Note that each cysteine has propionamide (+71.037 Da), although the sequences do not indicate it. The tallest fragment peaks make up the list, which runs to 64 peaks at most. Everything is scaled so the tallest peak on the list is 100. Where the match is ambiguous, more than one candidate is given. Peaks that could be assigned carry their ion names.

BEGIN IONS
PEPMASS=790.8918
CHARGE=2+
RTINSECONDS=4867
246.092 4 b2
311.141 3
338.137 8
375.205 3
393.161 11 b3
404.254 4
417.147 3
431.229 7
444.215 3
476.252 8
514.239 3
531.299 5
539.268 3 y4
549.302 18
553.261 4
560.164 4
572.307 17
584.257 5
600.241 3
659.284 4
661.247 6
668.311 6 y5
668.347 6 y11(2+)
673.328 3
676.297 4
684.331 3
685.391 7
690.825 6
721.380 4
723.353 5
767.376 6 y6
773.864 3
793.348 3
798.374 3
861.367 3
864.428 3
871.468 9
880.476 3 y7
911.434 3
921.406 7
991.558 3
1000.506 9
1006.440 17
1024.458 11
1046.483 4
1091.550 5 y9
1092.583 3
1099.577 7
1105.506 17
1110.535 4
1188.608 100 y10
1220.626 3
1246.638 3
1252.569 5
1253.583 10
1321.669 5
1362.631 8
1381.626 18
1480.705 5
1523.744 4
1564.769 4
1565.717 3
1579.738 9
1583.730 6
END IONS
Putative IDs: {"NMFPPNLVEACFK": "99%"}
Formula: C72H109N17O19S2
Residues whose order the peaks leave open: N1-M2, P5-N6, A10-K13

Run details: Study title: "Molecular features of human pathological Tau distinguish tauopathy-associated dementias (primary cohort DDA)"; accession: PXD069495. Sample source (organism): Homo sapiens. Recorded for this sample: material: cerebral cortex; clinical group: Alzheimer disease; extract: sarkosyl-insoluble fraction. Digestion protease: trypsin. Instrument | timsTOF Pro.